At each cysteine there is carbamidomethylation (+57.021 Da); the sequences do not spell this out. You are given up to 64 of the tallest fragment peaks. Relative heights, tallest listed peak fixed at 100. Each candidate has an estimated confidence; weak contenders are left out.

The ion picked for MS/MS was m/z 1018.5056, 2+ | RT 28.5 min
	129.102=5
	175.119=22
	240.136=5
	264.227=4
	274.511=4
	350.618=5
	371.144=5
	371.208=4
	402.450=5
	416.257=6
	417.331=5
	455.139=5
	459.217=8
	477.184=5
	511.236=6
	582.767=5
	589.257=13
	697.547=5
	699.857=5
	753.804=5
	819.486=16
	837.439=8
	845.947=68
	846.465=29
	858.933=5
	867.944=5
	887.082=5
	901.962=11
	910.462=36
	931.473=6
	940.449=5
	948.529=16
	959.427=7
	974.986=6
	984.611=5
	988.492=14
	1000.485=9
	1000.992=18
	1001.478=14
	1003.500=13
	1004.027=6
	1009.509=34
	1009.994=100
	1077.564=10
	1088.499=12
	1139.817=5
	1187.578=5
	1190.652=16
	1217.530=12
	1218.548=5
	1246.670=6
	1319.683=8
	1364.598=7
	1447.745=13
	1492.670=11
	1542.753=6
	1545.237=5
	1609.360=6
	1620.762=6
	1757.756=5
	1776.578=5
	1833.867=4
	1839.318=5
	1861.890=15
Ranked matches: {"SEESRQEIEEFQKLQR": "confident"}
Calculated monoisotopic mass: 2034.9970 Da; Error: -0.2 ppm; Explained intensity: 62%; Backbone bonds with an ion: 13 of 15; Order taken from the database: S4-R5, L14-Q15
Annotation:
	129.102=5 "?"
	175.119=22 "y(1)"
	240.136=5 "?"
	264.227=4 "?"
	274.511=4 "?"
	350.618=5 "?"
	371.144=5 "?"
	371.208=4 "?"
	402.450=5 "?"
	416.257=6 "y(3)"
	417.331=5 "?"
	455.139=5 "?"
	459.217=8 "?"
	477.184=5 "?"
	511.236=6 "?"
	582.767=5 "?"
	589.257=13 "b(5)"
	697.547=5 "?"
	699.857=5 "?"
	753.804=5 "?"
	819.486=16 "y(6)"
	837.439=8 "y(13)-NH3 2+"
	845.947=68 "y(13) 2+"
	846.465=29 "?"
	858.933=5 "?"
	867.944=5 "?"
	887.082=5 "?"
	901.962=11 "y(14)-NH3 2+"
	910.462=36 "y(14) 2+"
	931.473=6 "?"
	940.449=5 "?"
	948.529=16 "y(7)"
	959.427=7 "b(8)"
	974.986=6 "y(15) 2+"
	984.611=5 "?"
	988.492=14 "?"
	1000.485=9 "?"
	1000.992=18 "?"
	1001.478=14 "?"
	1003.500=13 "?"
	1004.027=6 "?"
	1009.509=34 "prec-H2O 2+"
	1009.994=100 "prec-NH3 2+"
	1077.564=10 "y(8)"
	1088.499=12 "b(9)"
	1139.817=5 "?"
	1187.578=5 "?"
	1190.652=16 "y(9)"
	1217.530=12 "b(10)"
	1218.548=5 "?"
	1246.670=6 "?"
	1319.683=8 "y(10)"
	1364.598=7 "b(11)"
	1447.745=13 "y(11)"
	1492.670=11 "b(12)"
	1542.753=6 "?"
	1545.237=5 "?"
	1609.360=6 "?"
	1620.762=6 "b(13)"
	1757.756=5 "?"
	1776.578=5 "?"
	1833.867=4 "?"
	1839.318=5 "?"
	1861.890=15 "b(15)"

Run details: Conditions of this sample: run type: standard. Precursors were fragmented using HCD. Material: synthetic peptides.